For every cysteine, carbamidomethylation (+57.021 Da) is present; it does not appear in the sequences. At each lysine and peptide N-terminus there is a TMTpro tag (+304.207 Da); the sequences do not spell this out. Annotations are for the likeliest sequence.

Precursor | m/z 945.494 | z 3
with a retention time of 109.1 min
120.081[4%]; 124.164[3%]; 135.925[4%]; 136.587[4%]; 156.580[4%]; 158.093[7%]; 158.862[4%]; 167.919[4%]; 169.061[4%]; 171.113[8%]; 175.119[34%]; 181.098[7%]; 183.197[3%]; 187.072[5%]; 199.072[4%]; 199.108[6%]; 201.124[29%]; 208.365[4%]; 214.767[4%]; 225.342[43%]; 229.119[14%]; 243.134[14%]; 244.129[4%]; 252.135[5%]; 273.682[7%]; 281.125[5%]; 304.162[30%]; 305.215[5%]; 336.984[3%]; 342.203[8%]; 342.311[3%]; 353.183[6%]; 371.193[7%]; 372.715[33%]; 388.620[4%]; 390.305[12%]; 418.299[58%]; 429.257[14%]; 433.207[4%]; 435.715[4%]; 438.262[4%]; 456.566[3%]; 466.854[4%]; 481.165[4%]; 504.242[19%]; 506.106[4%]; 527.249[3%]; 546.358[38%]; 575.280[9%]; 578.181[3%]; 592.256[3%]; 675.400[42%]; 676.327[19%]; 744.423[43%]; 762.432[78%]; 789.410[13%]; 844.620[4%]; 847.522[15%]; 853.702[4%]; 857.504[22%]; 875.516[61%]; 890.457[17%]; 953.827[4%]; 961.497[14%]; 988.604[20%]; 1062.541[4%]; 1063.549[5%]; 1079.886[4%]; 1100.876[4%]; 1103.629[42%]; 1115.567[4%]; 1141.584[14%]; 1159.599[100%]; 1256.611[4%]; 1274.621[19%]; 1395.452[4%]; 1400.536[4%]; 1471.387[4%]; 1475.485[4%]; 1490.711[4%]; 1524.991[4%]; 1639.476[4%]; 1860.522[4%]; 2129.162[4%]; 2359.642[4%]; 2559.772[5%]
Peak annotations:
175.119,y1 +R
304.162,y2 +E
433.207,y3 +E
504.242,y4 +A
575.280,y5 +A
676.327,y6 +T
789.410,y7 +L
890.457,y8 +T
961.497,y9 +A
1062.541,y10 +T
1159.599,y11 +P
1274.621,y12 +D
418.299,b1 +I
546.358,b2 +Q
675.400,b3 +E
762.432,b4 +S
875.516,b5 +L
988.604,b6 +I
1103.629,b7 +D
158.093,y1-NH3
1141.584,y11-H2O
1256.611,y12-H2O
744.423,b4-H2O
857.504,b5-H2O
390.305,a1
847.522,a5
169.061,internal EG-H2O
171.113,internal PT-CO
181.098,internal PT-H2O
187.072,internal EG
199.108,internal PT
201.124,internal SL
229.119,internal ID
243.134,internal LE
244.129,internal TAA
342.203,internal LID
371.193,internal PTAT
305.215,whole tag
1063.549,y10 M+1
ID: IQESLIDLEGSADPTATLTAAEER [firm]
PTMs: only the fixed ones
Molecular formula: C114[13C]7H201N29[15N]2O46
Calculated monoisotopic mass: 2833.4518 Da
Share of listed intensity explained: 76%
Bond coverage: 19 of 23
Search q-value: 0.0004

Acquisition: Organism of origin: Rattus norvegicus. Digest: trypsin. Data were collected with HCD fragmentation on Orbitrap Fusion.